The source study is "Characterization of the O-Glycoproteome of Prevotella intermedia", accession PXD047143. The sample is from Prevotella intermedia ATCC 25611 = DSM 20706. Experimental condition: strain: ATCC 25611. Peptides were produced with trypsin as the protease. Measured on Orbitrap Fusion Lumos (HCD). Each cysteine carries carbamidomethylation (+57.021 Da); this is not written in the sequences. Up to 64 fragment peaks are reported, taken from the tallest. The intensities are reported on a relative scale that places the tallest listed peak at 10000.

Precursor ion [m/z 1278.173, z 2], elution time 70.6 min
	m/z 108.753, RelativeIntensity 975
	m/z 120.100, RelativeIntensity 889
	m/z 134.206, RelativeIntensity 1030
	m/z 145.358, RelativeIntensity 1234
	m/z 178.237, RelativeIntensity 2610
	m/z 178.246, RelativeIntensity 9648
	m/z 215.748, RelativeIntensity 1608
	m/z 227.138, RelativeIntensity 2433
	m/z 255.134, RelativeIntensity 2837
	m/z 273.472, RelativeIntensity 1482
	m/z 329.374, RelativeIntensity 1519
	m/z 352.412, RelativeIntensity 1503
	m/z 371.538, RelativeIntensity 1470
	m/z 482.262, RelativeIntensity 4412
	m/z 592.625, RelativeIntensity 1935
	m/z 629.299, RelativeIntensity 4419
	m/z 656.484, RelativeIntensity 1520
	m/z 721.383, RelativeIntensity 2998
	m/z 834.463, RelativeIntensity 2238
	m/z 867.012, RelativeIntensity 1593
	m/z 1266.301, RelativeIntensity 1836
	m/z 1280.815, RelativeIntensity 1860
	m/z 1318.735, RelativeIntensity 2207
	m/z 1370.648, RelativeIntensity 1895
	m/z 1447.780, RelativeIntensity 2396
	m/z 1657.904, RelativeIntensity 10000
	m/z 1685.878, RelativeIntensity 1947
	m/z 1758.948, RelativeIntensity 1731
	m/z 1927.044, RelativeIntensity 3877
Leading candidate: [+26.0157]-DLLNM[+15.9949]PATPLEGVQTVLSTLSSAR
Estimated probability: 40%
Could also be: -
Fragment ions:
y(7)	721.383
y(8)	834.463
y(13)	1318.735
y(14)	1447.780
y(16)	1657.904
y(17)	1758.948
y(19)	1927.044
b(2)	255.134
b(4)	482.262
b(5)	629.299
a(2)	227.138